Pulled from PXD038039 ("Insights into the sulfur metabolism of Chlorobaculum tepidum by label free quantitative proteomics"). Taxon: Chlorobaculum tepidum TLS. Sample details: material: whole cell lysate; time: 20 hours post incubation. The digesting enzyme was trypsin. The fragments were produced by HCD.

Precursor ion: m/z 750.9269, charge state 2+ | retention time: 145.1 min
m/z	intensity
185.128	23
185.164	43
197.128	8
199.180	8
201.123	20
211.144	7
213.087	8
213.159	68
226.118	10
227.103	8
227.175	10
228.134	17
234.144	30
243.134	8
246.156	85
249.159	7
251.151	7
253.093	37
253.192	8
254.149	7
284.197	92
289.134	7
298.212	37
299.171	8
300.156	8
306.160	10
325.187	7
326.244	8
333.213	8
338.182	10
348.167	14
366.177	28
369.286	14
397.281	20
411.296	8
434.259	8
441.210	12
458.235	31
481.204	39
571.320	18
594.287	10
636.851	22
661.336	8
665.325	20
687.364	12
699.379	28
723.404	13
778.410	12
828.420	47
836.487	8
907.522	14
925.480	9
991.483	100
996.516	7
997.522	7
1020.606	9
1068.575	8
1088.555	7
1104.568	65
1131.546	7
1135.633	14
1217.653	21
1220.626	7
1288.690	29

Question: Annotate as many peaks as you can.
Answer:
| m/z | ion |
|---|---|
| 246.16 | y2 |
| 458.24 | y4 |
| 571.32 | y5 |
| 699.38 | y6 |
| 828.42 | y7 |
| 991.48 | y8 |
| 1104.57 | y9 |
| 1217.65 | y10 |
| 1288.69 | y11 |
| 213.16 | b2 |
| 284.20 | b3 |
| 397.28 | b4 |
| 441.21 | y4-NH3 |
| 185.16 | a2 |
| 369.29 | a4 |
| 185.13 | int(LA) |
| 199.18 | int(LL-CO) |
| 211.14 | int(LP) |
| 213.09 | int(PD) |
| 227.18 | int(LL) |
| 298.21 | int(LAL) |
| 411.30 | int(LALL) |

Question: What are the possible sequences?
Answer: VLALLYEQLPDAR (confidence 99%)